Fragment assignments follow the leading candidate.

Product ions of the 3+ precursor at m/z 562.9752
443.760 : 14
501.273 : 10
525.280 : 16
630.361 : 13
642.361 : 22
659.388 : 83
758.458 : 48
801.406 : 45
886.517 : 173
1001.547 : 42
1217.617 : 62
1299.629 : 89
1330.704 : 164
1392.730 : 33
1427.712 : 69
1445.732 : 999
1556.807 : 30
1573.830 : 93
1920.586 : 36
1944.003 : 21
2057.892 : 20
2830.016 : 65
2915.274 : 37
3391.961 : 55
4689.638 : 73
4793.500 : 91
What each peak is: y5+ 659.388 | y6+ +V 758.458 | y7+ +Q 886.517 | y7++ 443.760 | y8+ +D 1001.547 | y8++ 501.273 | y10+ +SE 1217.617 | y11+ +L 1330.704 | y12+ +D 1445.732 | y13+ +K 1573.830 | y13+++ 525.280 | b7+ 801.406 | y5-NH3+ 642.361 | y12-H2O+ 1427.712 | y13-NH3+ 1556.807
Leading candidate: IKDLSEDQVNELRK (99%)
Chemical formula: C71H123N21O26
Explained intensity: 78%
Protein: Small ribosomal subunit protein uS13 (rpsM, Q18CI0)
Taxon: Clostridioides difficile
Neutral mass: 1685.904 Da

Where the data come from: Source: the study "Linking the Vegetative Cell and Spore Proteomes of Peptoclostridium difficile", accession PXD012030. The biological source of the sample is Clostridioides difficile 630. The protease here was trypsin.